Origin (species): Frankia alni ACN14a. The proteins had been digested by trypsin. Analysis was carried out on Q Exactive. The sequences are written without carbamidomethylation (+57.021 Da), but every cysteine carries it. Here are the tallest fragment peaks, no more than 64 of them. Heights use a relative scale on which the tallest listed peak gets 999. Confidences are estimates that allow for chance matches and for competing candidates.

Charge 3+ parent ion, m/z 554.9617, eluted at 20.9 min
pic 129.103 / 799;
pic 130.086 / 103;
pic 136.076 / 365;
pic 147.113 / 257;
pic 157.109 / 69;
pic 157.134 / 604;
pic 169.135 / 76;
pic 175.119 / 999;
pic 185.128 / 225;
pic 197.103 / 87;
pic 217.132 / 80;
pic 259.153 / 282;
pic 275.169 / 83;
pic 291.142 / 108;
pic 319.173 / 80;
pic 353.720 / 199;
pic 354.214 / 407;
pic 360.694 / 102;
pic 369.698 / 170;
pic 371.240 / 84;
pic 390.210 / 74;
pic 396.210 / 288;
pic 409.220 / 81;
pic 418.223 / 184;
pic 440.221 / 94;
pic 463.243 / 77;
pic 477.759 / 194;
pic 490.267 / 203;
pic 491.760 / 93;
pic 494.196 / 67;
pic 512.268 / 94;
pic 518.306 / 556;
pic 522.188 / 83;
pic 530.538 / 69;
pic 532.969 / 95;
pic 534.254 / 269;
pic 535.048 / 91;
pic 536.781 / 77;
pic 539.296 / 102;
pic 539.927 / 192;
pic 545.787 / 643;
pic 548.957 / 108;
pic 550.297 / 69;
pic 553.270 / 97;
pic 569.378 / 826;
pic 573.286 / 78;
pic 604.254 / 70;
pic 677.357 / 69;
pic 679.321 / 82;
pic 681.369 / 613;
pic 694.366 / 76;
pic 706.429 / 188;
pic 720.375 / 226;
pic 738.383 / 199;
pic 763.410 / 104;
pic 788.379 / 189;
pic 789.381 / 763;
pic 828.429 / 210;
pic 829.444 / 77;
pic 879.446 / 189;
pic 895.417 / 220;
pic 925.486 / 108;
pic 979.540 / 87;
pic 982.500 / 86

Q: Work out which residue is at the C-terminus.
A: Lysine (K)

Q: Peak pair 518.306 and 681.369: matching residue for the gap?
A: Observed 163.063, residue mass 163.063, matched to tyrosine (Y).

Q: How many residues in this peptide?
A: The peptide has 14 residues.

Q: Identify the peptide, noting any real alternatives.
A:
1. HTRLETPFYSGARK (prob. 99%)

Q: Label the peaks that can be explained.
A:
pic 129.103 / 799 y1-H2O;
pic 130.086 / 103 y1-NH3;
pic 136.076 / 365 imm(Y);
pic 147.113 / 257 y1;
pic 157.109 / 69 none;
pic 157.134 / 604 none;
pic 169.135 / 76 none;
pic 175.119 / 999 none;
pic 185.128 / 225 none;
pic 197.103 / 87 none;
pic 217.132 / 80 none;
pic 259.153 / 282 none;
pic 275.169 / 83 none;
pic 291.142 / 108 none;
pic 319.173 / 80 b5++;
pic 353.720 / 199 none;
pic 354.214 / 407 none;
pic 360.694 / 102 b6-H2O++;
pic 369.698 / 170 b6++;
pic 371.240 / 84 internal-TRL;
pic 390.210 / 74 none;
pic 396.210 / 288 none;
pic 409.220 / 81 b7-H2O++;
pic 418.223 / 184 b7++;
pic 440.221 / 94 none;
pic 463.243 / 77 y8++;
pic 477.759 / 194 none;
pic 490.267 / 203 none;
pic 491.760 / 93 b8++;
pic 494.196 / 67 none;
pic 512.268 / 94 none;
pic 518.306 / 556 y5;
pic 522.188 / 83 none;
pic 530.538 / 69 none;
pic 532.969 / 95 none;
pic 534.254 / 269 none;
pic 535.048 / 91 none;
pic 536.781 / 77 none;
pic 539.296 / 102 none;
pic 539.927 / 192 none;
pic 545.787 / 643 none;
pic 548.957 / 108 precursor-H2O+++;
pic 550.297 / 69 none;
pic 553.270 / 97 none;
pic 569.378 / 826 none;
pic 573.286 / 78 b9++;
pic 604.254 / 70 none;
pic 677.357 / 69 none;
pic 679.321 / 82 none;
pic 681.369 / 613 y6;
pic 694.366 / 76 none;
pic 706.429 / 188 none;
pic 720.375 / 226 b6-H2O;
pic 738.383 / 199 b6;
pic 763.410 / 104 y13++;
pic 788.379 / 189 none;
pic 789.381 / 763 none;
pic 828.429 / 210 y7;
pic 829.444 / 77 none;
pic 879.446 / 189 none;
pic 895.417 / 220 none;
pic 925.486 / 108 y8;
pic 979.540 / 87 none;
pic 982.500 / 86 b8

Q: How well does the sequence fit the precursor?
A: The error is -0.3 ppm, given a calculated m/z of 554.9619.